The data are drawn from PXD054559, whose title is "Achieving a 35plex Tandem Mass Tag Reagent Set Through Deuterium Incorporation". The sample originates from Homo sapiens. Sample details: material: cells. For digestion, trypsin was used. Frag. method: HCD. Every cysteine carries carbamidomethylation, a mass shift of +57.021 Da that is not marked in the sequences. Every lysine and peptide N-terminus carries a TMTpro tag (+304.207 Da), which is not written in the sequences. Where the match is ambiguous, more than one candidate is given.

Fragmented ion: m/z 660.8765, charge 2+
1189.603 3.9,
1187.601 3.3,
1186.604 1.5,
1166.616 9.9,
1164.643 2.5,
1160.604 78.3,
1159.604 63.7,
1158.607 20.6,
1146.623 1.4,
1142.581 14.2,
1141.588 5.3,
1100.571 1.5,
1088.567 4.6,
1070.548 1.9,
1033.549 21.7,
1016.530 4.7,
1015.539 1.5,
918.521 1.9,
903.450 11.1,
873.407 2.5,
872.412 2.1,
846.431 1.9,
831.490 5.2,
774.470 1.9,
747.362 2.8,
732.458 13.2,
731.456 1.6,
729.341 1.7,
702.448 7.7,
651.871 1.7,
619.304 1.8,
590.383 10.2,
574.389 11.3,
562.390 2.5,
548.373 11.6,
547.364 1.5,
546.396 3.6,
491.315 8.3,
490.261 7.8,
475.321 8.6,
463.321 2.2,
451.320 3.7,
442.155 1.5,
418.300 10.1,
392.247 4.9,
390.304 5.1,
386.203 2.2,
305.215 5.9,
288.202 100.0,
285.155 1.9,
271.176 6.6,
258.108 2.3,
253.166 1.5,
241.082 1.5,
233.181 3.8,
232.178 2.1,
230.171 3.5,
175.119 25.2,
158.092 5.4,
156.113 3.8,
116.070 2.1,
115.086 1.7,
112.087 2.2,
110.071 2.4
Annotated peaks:
175.12 y1
288.20 y2
490.26 y4
619.30 y5
747.36 y6
846.43 y7
903.45 y8
418.30 b1
475.32 b2
574.39 b3
702.45 b4
831.49 b5
918.52 b6
1033.55 b7
1146.62 b8
158.09 y1-NH3
271.18 y2-NH3
386.20 y3-NH3
1015.54 b7-H2O
1016.53 b7-NH3
390.30 a1
546.40 a3
651.87 parent-H2O++
258.11 int QE
285.16 int GVQ
112.09 immonium R-NH3
305.22 intact tag
Plausible peptides: {"LGVQESDLR": 0.99}
Theoretical neutral mass: 1319.7370 Da | Mass error: +1.1 ppm | Precursor neutral mass: 1319.738 Da